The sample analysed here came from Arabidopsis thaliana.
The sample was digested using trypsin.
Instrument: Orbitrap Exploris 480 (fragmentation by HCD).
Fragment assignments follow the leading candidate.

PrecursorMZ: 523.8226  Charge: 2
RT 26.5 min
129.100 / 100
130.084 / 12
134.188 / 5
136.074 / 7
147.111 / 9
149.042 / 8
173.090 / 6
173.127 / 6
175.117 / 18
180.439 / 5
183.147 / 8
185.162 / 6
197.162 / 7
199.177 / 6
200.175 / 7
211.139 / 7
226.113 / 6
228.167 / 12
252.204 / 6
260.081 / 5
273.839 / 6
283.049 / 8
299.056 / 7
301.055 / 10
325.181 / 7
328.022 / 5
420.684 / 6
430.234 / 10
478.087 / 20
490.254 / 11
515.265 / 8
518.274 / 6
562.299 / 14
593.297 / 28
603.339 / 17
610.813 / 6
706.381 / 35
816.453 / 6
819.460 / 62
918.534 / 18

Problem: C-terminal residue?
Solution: That is arginine (R).

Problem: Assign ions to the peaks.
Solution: 175.117 (y1 +R), 430.234 (y4 +SPA), 593.297 (y5 +Y), 706.381 (y6 +I), 819.460 (y7 +I), 918.534 (y8 +V), 228.167 (b2 +KV), 211.139 (b2-NH3), 200.175 (a2), 136.074 (Imm-Y)

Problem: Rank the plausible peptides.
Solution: KVIIYSPAR (0.99)

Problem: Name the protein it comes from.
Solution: NADH dehydrogenase [ubiquinone] iron-sulfur protein 4, mitochondrial (FRO1, Q9FJW4), residues 53 to 61; the same sequence is also encoded elsewhere (other genes: 1).